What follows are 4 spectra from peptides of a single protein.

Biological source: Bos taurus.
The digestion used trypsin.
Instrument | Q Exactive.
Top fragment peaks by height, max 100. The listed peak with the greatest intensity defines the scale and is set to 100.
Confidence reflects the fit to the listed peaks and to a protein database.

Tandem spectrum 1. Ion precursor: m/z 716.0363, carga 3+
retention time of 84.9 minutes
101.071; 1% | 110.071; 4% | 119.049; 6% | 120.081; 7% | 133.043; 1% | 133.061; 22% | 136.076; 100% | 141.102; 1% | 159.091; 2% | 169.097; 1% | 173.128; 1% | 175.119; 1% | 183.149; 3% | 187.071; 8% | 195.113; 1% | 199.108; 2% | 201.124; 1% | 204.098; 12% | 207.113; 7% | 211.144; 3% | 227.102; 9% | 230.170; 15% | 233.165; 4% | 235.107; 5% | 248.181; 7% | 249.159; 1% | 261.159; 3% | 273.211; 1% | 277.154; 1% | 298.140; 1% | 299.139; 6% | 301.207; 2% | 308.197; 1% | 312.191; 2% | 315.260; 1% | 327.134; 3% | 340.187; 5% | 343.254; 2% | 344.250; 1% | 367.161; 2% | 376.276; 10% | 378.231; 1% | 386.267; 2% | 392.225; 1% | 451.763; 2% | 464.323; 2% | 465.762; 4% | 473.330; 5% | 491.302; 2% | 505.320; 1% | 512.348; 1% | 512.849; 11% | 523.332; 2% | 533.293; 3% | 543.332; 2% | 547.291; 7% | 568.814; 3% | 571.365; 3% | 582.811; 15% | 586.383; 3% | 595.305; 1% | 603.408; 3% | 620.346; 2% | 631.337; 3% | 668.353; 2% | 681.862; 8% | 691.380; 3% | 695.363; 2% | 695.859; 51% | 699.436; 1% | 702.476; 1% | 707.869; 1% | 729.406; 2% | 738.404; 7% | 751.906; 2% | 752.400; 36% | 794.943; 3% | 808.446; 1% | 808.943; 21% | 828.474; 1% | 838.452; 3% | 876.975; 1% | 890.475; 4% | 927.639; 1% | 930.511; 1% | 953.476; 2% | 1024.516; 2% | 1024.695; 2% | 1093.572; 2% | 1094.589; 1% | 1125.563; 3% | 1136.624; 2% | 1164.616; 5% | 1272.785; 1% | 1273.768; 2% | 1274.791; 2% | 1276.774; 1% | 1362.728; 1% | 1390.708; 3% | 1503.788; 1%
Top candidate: (+229.16)-RHPYFYAPELLYYAN, probability 0.99
Matched peaks: 136.076 -> imm. Y, 695.859 -> b9²⁺, 752.400 -> b10²⁺, 133.061 -> y1, 808.943 -> b11²⁺, 582.811 -> b7²⁺, 230.170 -> intact tag, 204.098 -> y2, 227.102 -> internal PE, 187.071 -> y2-NH3, 547.291 -> b6²⁺, 120.081 -> imm. F, 207.113 -> internal YA-CO, 299.139 -> internal YY-CO, 340.187 -> internal PEL, 1164.616 -> b7, 235.107 -> internal YA, 110.071 -> imm. H, 890.475 -> b12²⁺, 465.762 -> b5²⁺, 631.337 -> b8²⁺, 327.134 -> internal YY, 1390.708 -> b9, 199.108 -> internal PE-CO, 386.267 -> b1, 1136.624 -> a7, 367.161 -> y3, 1093.572 -> b6, 523.332 -> b2, 392.225 -> b4²⁺, 169.097 -> internal AP, 1503.788 -> b10, 930.511 -> b5, 141.102 -> internal AP-CO, 249.159 -> internal LY-CO, 277.154 -> internal LY, 505.320 -> b2-H2O, 298.140 -> internal APE

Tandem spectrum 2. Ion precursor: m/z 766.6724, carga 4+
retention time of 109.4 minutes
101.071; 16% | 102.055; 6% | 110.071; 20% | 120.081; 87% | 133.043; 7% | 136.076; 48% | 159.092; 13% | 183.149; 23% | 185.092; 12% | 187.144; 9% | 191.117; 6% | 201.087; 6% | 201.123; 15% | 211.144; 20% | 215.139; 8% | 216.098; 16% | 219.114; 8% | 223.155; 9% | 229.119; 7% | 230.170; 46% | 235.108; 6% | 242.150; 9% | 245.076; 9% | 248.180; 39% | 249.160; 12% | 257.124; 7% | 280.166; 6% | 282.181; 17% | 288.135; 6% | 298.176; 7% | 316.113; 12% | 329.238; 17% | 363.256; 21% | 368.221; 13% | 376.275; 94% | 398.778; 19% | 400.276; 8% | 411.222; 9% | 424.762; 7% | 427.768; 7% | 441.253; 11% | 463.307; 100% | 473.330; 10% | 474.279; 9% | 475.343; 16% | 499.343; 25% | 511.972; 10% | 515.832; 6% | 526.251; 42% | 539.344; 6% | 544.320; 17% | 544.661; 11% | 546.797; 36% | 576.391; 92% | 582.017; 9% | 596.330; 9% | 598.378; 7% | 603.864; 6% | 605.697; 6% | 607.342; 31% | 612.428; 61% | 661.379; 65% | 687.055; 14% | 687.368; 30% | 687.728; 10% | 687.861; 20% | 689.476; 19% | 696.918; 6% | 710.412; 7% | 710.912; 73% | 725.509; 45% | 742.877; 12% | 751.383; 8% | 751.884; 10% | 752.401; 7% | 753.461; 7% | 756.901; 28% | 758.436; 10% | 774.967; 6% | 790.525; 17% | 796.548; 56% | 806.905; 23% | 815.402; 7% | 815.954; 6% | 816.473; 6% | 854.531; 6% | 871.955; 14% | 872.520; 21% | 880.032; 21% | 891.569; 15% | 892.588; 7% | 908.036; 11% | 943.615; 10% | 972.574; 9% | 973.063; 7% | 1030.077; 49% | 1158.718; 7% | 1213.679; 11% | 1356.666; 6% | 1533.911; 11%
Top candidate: (+229.16)-GLVLIAFSQYLQQC(+57.02)PFDEHVK(+229.16)L, probability 0.99
Matched peaks: 120.081 -> imm. F, 612.428 -> b4, 796.548 -> b6, 136.076 -> imm. Y, 230.170 -> intact tag, 725.509 -> b5, 607.342 -> y8²⁺, 499.343 -> b3, 806.905 -> y11-NH3²⁺, 110.071 -> imm. H, 101.071 -> imm. Q, 871.955 -> y12²⁺, 742.877 -> y10-NH3²⁺, 1213.679 -> y8, 943.615 -> b7, 751.884 -> y10²⁺ M+1, 400.276 -> b2, 751.383 -> y10²⁺, 427.768 -> y5²⁺, 1158.718 -> b9, 133.043 -> imm. C(cam), 1356.666 -> y9-NH3, 102.055 -> imm. E, 854.531 -> y5

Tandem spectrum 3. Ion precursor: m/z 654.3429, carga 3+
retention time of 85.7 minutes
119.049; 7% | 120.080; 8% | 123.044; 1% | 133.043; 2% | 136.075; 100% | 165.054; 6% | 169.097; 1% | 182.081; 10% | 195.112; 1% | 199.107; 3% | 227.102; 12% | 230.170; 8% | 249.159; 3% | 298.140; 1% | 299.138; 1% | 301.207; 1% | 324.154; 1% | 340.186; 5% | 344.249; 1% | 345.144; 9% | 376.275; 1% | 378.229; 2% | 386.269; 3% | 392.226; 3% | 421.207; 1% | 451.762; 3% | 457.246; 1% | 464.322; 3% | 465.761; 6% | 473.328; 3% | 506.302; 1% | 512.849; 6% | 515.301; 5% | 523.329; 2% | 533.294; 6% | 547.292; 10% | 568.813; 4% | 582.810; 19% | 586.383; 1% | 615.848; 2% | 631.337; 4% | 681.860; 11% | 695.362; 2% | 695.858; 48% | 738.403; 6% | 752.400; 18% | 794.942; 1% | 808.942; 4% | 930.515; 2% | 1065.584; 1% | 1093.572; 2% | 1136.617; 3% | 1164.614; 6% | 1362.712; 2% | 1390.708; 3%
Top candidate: (+229.16)-RHPYFYAPELLYY, probability 0.99
Matched peaks: 136.075 -> imm. Y, 695.858 -> b9²⁺, 582.810 -> b7²⁺, 752.400 -> b10²⁺, 227.102 -> internal PE, 547.292 -> b6²⁺, 182.081 -> y1, 345.144 -> y2, 120.080 -> imm. F, 230.170 -> intact tag, 465.761 -> b5²⁺, 1164.614 -> b7, 340.186 -> internal PEL, 808.942 -> b11²⁺, 631.337 -> b8²⁺, 199.107 -> internal PE-CO, 1390.708 -> b9, 1136.617 -> a7, 386.269 -> b1, 392.226 -> b4²⁺, 1093.572 -> b6, 523.329 -> b2, 1362.712 -> a9, 930.515 -> b5, 506.302 -> b2-NH3, 169.097 -> internal AP, 298.140 -> internal APE, 457.246 -> b5-NH3²⁺, 1065.584 -> a6

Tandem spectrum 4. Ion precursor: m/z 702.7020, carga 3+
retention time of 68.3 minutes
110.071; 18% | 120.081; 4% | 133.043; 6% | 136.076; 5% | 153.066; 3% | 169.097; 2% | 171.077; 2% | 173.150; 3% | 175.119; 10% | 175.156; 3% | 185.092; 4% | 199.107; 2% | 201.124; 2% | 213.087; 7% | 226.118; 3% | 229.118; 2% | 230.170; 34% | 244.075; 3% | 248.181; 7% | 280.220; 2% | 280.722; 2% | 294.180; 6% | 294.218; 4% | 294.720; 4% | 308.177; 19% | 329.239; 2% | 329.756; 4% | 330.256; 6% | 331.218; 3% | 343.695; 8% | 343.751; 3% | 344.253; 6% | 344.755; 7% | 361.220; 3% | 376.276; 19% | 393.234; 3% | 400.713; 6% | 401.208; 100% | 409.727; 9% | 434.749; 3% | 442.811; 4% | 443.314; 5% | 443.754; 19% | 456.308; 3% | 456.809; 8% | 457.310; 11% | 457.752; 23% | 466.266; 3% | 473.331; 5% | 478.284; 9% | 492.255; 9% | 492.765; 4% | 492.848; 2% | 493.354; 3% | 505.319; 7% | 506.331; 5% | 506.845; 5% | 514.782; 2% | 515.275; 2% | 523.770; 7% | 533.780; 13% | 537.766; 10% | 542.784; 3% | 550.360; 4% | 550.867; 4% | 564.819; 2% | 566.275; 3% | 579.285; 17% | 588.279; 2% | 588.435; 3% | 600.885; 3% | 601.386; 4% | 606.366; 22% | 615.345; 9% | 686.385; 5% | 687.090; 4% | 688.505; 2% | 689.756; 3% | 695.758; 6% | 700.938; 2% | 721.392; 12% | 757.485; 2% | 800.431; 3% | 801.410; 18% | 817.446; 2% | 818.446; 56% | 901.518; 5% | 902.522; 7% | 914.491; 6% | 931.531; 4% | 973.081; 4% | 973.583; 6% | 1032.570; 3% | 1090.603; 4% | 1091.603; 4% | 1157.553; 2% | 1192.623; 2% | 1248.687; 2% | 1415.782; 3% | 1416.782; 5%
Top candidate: (+229.16)-TFHADIC(+57.02)TLPDTEK(+229.16), probability 0.99
Matched peaks: 401.208 -> b5²⁺, 818.446 -> y5, 230.170 -> intact tag, 457.752 -> b6²⁺, 606.366 -> y3, 376.276 -> y1, 308.177 -> b3²⁺, 110.071 -> imm. H, 801.410 -> b5, 579.285 -> b8-H2O²⁺, 721.392 -> y4, 537.766 -> b7²⁺, 478.284 -> b2, 615.345 -> b3, 409.727 -> y5²⁺, 343.695 -> b4²⁺, 505.319 -> y2, 213.087 -> internal PD, 133.043 -> imm. C(cam), 914.491 -> b6, 686.385 -> b4, 120.081 -> imm. F, 185.092 -> internal PD-CO, 931.531 -> y6, 800.431 -> y5-H2O, 331.218 -> b1, 466.266 -> y6²⁺, 1032.570 -> y7, 201.124 -> internal DI-CO, 229.118 -> internal DI, 1157.553 -> b8-H2O

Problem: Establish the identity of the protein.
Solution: Albumin (ALB, P02769).

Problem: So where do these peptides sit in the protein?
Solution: GLVLIAFSQYLQQCPFDEHVKL (45-66), RHPYFYAPELLYY (168-180), RHPYFYAPELLYYAN (168-182), TFHADICTLPDTEK (531-544).

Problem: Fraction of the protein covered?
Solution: 51 of 607 residues, which is 8%.